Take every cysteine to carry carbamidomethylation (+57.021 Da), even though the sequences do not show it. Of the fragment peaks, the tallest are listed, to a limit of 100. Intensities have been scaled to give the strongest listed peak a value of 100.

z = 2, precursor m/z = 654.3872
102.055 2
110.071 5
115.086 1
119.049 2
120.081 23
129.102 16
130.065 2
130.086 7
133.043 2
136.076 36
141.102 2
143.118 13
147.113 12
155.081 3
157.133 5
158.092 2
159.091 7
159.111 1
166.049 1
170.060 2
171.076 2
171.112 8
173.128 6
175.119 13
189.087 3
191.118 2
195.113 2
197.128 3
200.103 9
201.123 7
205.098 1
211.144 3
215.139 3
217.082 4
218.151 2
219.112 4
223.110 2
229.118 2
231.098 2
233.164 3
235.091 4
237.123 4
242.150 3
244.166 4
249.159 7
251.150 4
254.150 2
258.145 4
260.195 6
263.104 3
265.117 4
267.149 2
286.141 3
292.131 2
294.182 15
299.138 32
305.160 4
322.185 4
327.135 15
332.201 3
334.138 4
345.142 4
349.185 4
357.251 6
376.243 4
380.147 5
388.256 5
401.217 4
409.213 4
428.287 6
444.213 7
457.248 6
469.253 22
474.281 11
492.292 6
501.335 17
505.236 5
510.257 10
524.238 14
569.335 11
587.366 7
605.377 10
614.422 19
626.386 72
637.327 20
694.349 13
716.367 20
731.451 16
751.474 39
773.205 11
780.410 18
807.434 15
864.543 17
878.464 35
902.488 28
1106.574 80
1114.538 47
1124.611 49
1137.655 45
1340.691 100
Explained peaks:
m/z 147.11: y1 +K
m/z 260.20: y2 +L
m/z 388.26: y4 +GA
m/z 501.34: y5 +L
m/z 614.42: y6 +L
m/z 751.47: y7 +H
m/z 376.24: y7(2+)
m/z 1137.66: y11
m/z 569.34: y11(2+)
m/z 171.11: b2 +AV
m/z 258.15: b3 +S
m/z 444.21: b5 +DA
m/z 694.35: b7 +LH
m/z 807.43: b8 +L
m/z 129.10: y1-H2O
m/z 130.09: y1-NH3
m/z 143.12: a2
m/z 110.07: imm. H
What it could be: {"AVSDALHLLGALK": "near certain, 99%"}
Chemical formula: C59H102N16O17 | Theoretical neutral mass: 1306.7609 Da | Share of listed intensity explained: 21% | Bonds covered: 9 of 12 | From protein: Ribosomal RNA-processing protein 12-like conserved domain-containing protein (PPAR00522_LOCUS19090, A0A7S0VI80) | Location: 101-113 | Order taken from the database: A1-V2, D4-A5, G10-A11

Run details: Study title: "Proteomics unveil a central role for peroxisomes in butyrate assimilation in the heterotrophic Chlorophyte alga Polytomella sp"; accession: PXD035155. Derived from Polytomella sp. SAG 198.80. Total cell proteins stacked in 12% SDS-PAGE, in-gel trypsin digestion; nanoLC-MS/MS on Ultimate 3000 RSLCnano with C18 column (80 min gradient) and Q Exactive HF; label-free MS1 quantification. Conditions of this sample: strain: SAG 198.80; material: cells; medium: HBP medium with butyrate (1 gC/L); time: exponential growth phase. For digestion, trypsin was used. MS/MS acquired on Q Exactive HF.